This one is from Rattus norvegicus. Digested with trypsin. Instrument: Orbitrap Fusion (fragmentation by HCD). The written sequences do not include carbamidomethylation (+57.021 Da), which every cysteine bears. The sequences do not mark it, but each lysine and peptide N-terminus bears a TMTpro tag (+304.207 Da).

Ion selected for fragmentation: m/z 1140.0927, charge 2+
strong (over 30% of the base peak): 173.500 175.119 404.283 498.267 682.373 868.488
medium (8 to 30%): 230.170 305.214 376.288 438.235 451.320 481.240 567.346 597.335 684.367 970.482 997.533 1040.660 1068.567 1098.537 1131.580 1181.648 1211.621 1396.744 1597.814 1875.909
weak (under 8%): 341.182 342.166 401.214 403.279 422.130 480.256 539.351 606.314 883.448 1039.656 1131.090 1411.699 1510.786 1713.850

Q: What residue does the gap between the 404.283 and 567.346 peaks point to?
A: Difference 163.063, in line with tyrosine (Y) (residue mass 163.063).

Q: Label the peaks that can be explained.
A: 175.119: y1; 305.214: cleaved tag; 376.288: a1; 401.214: y3; 404.283: b1; 480.256: y4-H2O; 481.240: y4-NH3; 498.267: y4; 539.351: a2; 567.346: b2; 597.335: y5; 682.373: b3; 684.367: y6; 868.488: y8; 883.448: b5; 970.482: b6; 997.533: y9; 1068.567: y10; 1098.537: b7; 1131.090: p-H2O^2; 1131.580: p-NH3^2; 1181.648: y11; 1211.621: b8; 1396.744: y13; 1411.699: b10; 1510.786: y14; 1597.814: y15; 1875.909: y17

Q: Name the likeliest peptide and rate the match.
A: VYDSNSQLAEALSVPPER 0.99

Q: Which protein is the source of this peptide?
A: MAP kinase-activating death domain protein (Madd, O08873), residues 593 to 610.

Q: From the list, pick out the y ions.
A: y1, y3, y4, y5, y6, y8, y9, y10, y11, y13, y14, y15 and y17.

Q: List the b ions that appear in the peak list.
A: b1, b2, b3, b5, b6, b7, b8 and b10.

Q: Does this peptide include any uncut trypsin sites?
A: Zero missed sites.